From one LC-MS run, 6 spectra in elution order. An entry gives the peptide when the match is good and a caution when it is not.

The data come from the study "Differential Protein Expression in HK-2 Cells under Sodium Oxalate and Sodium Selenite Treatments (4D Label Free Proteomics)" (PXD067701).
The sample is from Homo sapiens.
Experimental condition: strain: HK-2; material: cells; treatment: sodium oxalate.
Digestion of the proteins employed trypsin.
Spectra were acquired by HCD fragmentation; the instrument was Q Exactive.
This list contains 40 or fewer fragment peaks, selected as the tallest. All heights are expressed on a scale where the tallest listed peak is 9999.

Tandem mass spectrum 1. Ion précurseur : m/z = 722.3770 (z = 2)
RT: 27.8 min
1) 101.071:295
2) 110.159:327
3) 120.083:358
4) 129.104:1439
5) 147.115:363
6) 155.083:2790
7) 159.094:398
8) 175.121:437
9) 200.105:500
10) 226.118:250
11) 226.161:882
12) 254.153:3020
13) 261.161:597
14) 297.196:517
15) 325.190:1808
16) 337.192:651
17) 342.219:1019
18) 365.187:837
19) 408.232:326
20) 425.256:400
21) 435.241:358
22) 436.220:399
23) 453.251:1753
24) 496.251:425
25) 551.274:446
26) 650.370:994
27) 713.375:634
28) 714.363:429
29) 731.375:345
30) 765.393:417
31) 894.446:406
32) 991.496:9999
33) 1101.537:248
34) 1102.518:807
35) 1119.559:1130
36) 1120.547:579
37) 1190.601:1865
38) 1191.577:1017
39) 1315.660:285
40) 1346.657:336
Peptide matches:
- PGVAQPEDTVQFR (confidence 90%)
Monoisotopic mass: 1442.7154 Da
Observed mass: 1442.739 Da
Order not fixed by the main ion series: P1-G2, T9-F12
Peak identities:
1) 101.071:295 imm. Q
2) 110.159:327 unassigned
3) 120.083:358 imm. F
4) 129.104:1439 unassigned
5) 147.115:363 unassigned
6) 155.083:2790 b2
7) 159.094:398 unassigned
8) 175.121:437 y1
9) 200.105:500 AQ internal
10) 226.118:250 unassigned
11) 226.161:882 unassigned
12) 254.153:3020 b3
13) 261.161:597 unassigned
14) 297.196:517 a4
15) 325.190:1808 b4
16) 337.192:651 unassigned
17) 342.219:1019 unassigned
18) 365.187:837 unassigned
19) 408.232:326 unassigned
20) 425.256:400 a5
21) 435.241:358 b5-H2O
22) 436.220:399 b5-NH3
23) 453.251:1753 b5
24) 496.251:425 y8 2+
25) 551.274:446 y9-H2O 2+
26) 650.370:994 y5
27) 713.375:634 parent-H2O 2+
28) 714.363:429 unassigned
29) 731.375:345 unassigned
30) 765.393:417 y6
31) 894.446:406 y7
32) 991.496:9999 y8
33) 1101.537:248 y9-H2O
34) 1102.518:807 unassigned
35) 1119.559:1130 y9
36) 1120.547:579 unassigned
37) 1190.601:1865 y10
38) 1191.577:1017 unassigned
39) 1315.660:285 unassigned
40) 1346.657:336 unassigned

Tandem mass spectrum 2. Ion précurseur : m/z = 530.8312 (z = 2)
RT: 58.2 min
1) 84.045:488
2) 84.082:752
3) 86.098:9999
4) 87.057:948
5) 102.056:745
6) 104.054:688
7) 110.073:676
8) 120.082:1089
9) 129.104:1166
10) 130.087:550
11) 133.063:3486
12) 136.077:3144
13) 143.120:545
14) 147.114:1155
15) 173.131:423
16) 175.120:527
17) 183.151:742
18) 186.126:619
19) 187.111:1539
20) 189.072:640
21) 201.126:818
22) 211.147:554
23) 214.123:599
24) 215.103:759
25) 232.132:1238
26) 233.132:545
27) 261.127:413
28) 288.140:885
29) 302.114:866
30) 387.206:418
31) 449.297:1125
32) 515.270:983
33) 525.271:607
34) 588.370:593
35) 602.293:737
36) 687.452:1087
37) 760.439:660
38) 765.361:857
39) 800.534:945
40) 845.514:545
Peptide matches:
- YPLVINTLK (confidence 99%)
Monoisotopic mass: 1059.6328 Da
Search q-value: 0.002
Observed mass: 1059.648 Da
Peptide ends: one end was not made by the enzyme
Order not fixed by the main ion series: I5-L8
Peak identities:
1) 84.045:488 unassigned
2) 84.082:752 imm. K-NH3
3) 86.098:9999 imm. L/I
4) 87.057:948 imm. N
5) 102.056:745 unassigned
6) 104.054:688 unassigned
7) 110.073:676 unassigned
8) 120.082:1089 unassigned
9) 129.104:1166 y1-H2O
10) 130.087:550 y1-NH3
11) 133.063:3486 unassigned
12) 136.077:3144 imm. Y
13) 143.120:545 unassigned
14) 147.114:1155 y1
15) 173.131:423 unassigned
16) 175.120:527 unassigned
17) 183.151:742 PL-CO internal
18) 186.126:619 unassigned
19) 187.111:1539 unassigned
20) 189.072:640 unassigned
21) 201.126:818 unassigned
22) 211.147:554 PL internal
23) 214.123:599 unassigned
24) 215.103:759 unassigned
25) 232.132:1238 unassigned
26) 233.132:545 a2
27) 261.127:413 b2
28) 288.140:885 unassigned
29) 302.114:866 unassigned
30) 387.206:418 unassigned
31) 449.297:1125 y8 2+
32) 515.270:983 unassigned
33) 525.271:607 unassigned
34) 588.370:593 y5
35) 602.293:737 unassigned
36) 687.452:1087 y6
37) 760.439:660 unassigned
38) 765.361:857 unassigned
39) 800.534:945 y7
40) 845.514:545 unassigned

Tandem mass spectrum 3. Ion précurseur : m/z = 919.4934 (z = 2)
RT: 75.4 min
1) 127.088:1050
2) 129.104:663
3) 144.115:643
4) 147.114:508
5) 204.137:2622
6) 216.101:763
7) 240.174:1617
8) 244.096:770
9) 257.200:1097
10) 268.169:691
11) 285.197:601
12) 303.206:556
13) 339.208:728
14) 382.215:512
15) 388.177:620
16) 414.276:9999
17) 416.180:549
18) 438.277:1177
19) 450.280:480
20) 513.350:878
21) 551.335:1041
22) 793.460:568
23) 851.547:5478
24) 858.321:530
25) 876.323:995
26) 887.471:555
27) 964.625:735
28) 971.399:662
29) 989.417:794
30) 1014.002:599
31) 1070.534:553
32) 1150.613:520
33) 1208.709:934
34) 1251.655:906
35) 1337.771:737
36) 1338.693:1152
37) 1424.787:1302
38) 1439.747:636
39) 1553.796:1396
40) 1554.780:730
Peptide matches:
- GLIQ(+0.98)QFTTITGASESVGK (confidence 35%)
- GLIQQ(+0.98)FTTITGASESVGK (confidence 35%)
- other (confidence 30%)
Observed mass: 1836.972 Da
Peak identities, assuming the first:
1) 127.088:1050 unassigned
2) 129.104:663 y1-H2O
3) 144.115:643 unassigned
4) 147.114:508 y1
5) 204.137:2622 y2
6) 216.101:763 unassigned
7) 240.174:1617 unassigned
8) 244.096:770 unassigned
9) 257.200:1097 unassigned
10) 268.169:691 unassigned
11) 285.197:601 y3-H2O
12) 303.206:556 y3
13) 339.208:728 unassigned
14) 382.215:512 unassigned
15) 388.177:620 unassigned
16) 414.276:9999 unassigned
17) 416.180:549 unassigned
18) 438.277:1177 unassigned
19) 450.280:480 unassigned
20) 513.350:878 unassigned
21) 551.335:1041 unassigned
22) 793.460:568 unassigned
23) 851.547:5478 unassigned
24) 858.321:530 unassigned
25) 876.323:995 unassigned
26) 887.471:555 unassigned
27) 964.625:735 unassigned
28) 971.399:662 unassigned
29) 989.417:794 unassigned
30) 1014.002:599 unassigned
31) 1070.534:553 unassigned
32) 1150.613:520 y12
33) 1208.709:934 unassigned
34) 1251.655:906 unassigned
35) 1337.771:737 unassigned
36) 1338.693:1152 unassigned
37) 1424.787:1302 unassigned
38) 1439.747:636 unassigned
39) 1553.796:1396 unassigned
40) 1554.780:730 y15

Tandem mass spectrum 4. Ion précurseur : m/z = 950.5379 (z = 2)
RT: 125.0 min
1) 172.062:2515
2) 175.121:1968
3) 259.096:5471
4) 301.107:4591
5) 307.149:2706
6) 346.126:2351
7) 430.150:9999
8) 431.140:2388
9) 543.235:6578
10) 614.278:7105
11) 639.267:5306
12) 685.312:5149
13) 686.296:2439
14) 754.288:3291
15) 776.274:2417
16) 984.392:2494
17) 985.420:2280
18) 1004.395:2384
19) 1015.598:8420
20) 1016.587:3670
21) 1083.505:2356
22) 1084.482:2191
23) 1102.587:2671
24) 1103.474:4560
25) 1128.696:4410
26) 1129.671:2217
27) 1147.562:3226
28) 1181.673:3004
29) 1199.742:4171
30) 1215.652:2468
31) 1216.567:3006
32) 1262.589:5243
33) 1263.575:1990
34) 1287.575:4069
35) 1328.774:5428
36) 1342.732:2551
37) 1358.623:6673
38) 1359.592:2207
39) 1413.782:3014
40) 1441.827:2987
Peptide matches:
- ESEILEAISQNSVVIIR (confidence 70%)
- other (confidence 30%)
Observed mass: 1899.061 Da
Peak identities:
1) 172.062:2515 unassigned
2) 175.121:1968 y1
3) 259.096:5471 unassigned
4) 301.107:4591 unassigned
5) 307.149:2706 unassigned
6) 346.126:2351 b3
7) 430.150:9999 unassigned
8) 431.140:2388 unassigned
9) 543.235:6578 unassigned
10) 614.278:7105 unassigned
11) 639.267:5306 unassigned
12) 685.312:5149 unassigned
13) 686.296:2439 unassigned
14) 754.288:3291 unassigned
15) 776.274:2417 unassigned
16) 984.392:2494 unassigned
17) 985.420:2280 unassigned
18) 1004.395:2384 unassigned
19) 1015.598:8420 y9
20) 1016.587:3670 unassigned
21) 1083.505:2356 b10-NH3
22) 1084.482:2191 unassigned
23) 1102.587:2671 unassigned
24) 1103.474:4560 unassigned
25) 1128.696:4410 y10
26) 1129.671:2217 unassigned
27) 1147.562:3226 unassigned
28) 1181.673:3004 unassigned
29) 1199.742:4171 y11
30) 1215.652:2468 unassigned
31) 1216.567:3006 unassigned
32) 1262.589:5243 unassigned
33) 1263.575:1990 unassigned
34) 1287.575:4069 unassigned
35) 1328.774:5428 y12
36) 1342.732:2551 unassigned
37) 1358.623:6673 unassigned
38) 1359.592:2207 unassigned
39) 1413.782:3014 unassigned
40) 1441.827:2987 y13

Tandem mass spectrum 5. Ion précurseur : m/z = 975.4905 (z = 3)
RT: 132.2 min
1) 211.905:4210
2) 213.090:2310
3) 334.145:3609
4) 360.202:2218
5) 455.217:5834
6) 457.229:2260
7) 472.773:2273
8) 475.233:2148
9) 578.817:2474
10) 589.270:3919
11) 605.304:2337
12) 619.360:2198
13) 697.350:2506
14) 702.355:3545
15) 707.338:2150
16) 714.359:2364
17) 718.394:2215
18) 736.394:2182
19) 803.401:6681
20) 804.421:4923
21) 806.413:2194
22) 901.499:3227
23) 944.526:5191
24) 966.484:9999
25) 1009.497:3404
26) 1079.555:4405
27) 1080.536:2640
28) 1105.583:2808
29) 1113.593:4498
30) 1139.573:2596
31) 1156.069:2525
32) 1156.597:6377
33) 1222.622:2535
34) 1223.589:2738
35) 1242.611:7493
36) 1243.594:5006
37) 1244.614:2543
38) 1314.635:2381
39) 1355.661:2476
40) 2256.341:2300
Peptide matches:
- VWGNVGTVEWADPIEDPDPEVMAKVK(+43.01) (confidence 20%)
- VWGNVGTVEWADPIEDPDPEVMAK(+43.01)VK (confidence 20%)
- other (confidence 60%)
Observed mass: 2923.450 Da
Peak identities, assuming the first:
1) 211.905:4210 unassigned
2) 213.090:2310 unassigned
3) 334.145:3609 unassigned
4) 360.202:2218 unassigned
5) 455.217:5834 unassigned
6) 457.229:2260 unassigned
7) 472.773:2273 y8 2+
8) 475.233:2148 unassigned
9) 578.817:2474 y10 2+
10) 589.270:3919 unassigned
11) 605.304:2337 unassigned
12) 619.360:2198 y5
13) 697.350:2506 unassigned
14) 702.355:3545 unassigned
15) 707.338:2150 unassigned
16) 714.359:2364 b7
17) 718.394:2215 unassigned
18) 736.394:2182 unassigned
19) 803.401:6681 unassigned
20) 804.421:4923 unassigned
21) 806.413:2194 unassigned
22) 901.499:3227 unassigned
23) 944.526:5191 y8
24) 966.484:9999 unassigned
25) 1009.497:3404 unassigned
26) 1079.555:4405 unassigned
27) 1080.536:2640 unassigned
28) 1105.583:2808 unassigned
29) 1113.593:4498 unassigned
30) 1139.573:2596 y10-NH3
31) 1156.069:2525 unassigned
32) 1156.597:6377 y10
33) 1222.622:2535 unassigned
34) 1223.589:2738 unassigned
35) 1242.611:7493 unassigned
36) 1243.594:5006 unassigned
37) 1244.614:2543 unassigned
38) 1314.635:2381 b12
39) 1355.661:2476 unassigned
40) 2256.341:2300 unassigned

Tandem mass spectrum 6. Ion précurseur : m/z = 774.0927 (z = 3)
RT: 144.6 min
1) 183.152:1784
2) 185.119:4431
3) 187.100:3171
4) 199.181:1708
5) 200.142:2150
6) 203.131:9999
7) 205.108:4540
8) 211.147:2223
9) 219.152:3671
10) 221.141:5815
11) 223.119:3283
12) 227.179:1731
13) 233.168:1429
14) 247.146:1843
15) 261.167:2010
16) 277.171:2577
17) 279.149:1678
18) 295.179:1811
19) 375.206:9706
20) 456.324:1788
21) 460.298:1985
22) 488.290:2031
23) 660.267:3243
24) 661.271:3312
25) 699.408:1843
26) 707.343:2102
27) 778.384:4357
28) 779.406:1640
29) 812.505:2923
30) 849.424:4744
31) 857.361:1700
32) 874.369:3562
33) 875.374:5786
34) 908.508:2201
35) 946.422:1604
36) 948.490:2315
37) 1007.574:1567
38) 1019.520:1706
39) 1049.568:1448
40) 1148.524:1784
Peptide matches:
- FVPLPVSVSVEFAVAATDC(+57.02)IAK (confidence 90%)
Monoisotopic mass: 2319.2185 Da
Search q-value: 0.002
Observed mass: 2319.256 Da
Peptide ends: one end was not made by the enzyme
Order not fixed by the main ion series: F1-V2, P3-F12, T17-K22
Peak identities:
1) 183.152:1784 unassigned
2) 185.119:4431 unassigned
3) 187.100:3171 unassigned
4) 199.181:1708 unassigned
5) 200.142:2150 y2-H2O
6) 203.131:9999 unassigned
7) 205.108:4540 unassigned
8) 211.147:2223 unassigned
9) 219.152:3671 a2
10) 221.141:5815 unassigned
11) 223.119:3283 unassigned
12) 227.179:1731 unassigned
13) 233.168:1429 unassigned
14) 247.146:1843 b2
15) 261.167:2010 unassigned
16) 277.171:2577 unassigned
17) 279.149:1678 unassigned
18) 295.179:1811 unassigned
19) 375.206:9706 unassigned
20) 456.324:1788 unassigned
21) 460.298:1985 unassigned
22) 488.290:2031 unassigned
23) 660.267:3243 unassigned
24) 661.271:3312 unassigned
25) 699.408:1843 unassigned
26) 707.343:2102 y6
27) 778.384:4357 y7
28) 779.406:1640 unassigned
29) 812.505:2923 unassigned
30) 849.424:4744 y8
31) 857.361:1700 unassigned
32) 874.369:3562 unassigned
33) 875.374:5786 unassigned
34) 908.508:2201 unassigned
35) 946.422:1604 unassigned
36) 948.490:2315 y9
37) 1007.574:1567 unassigned
38) 1019.520:1706 y10
39) 1049.568:1448 unassigned
40) 1148.524:1784 unassigned